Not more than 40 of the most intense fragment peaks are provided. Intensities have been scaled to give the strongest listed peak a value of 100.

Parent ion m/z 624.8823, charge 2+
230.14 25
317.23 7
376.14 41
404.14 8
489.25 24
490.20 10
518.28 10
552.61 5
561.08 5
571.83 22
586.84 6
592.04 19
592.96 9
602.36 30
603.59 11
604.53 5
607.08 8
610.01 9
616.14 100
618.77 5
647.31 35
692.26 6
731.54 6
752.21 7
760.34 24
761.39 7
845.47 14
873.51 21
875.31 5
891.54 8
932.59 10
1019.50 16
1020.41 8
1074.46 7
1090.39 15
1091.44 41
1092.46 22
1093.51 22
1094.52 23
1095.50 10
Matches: {"[TMT6plex]-SSNEILK[TMT6plex]": "80%", "[TMT6plex]-SNSEILK[TMT6plex]": "15%"}
Different peptides fit this precursor.
Measured neutral mass: 1247.750 Da
Peak assignments, assuming the first: b1 317.23 | y1 or a2 376.14 | b2 404.14 | y2 489.25 | b3 518.28 | y3 602.36 | precursor-H2O++ 616.14 | b4 647.31 | y4 731.54 | b5 760.34 | b5 isotope 761.39 | y5 845.47 | b6 873.51 | y6 932.59

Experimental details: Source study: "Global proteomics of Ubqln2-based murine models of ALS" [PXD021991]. Species listed for the study: Homo sapiens and Mus musculus. Conditions of this sample: material: hippocampus; tmt channels: Ubqln2 knockout and wild type littermates mixed; method: TMT10-plex SPS-MS3, Orbitrap Fusion; fraction: 4. Cleavage enzyme: trypsin. Precursor fragmentation: CID. Fragment masses are of low resolution, good to about 0.5 m/z.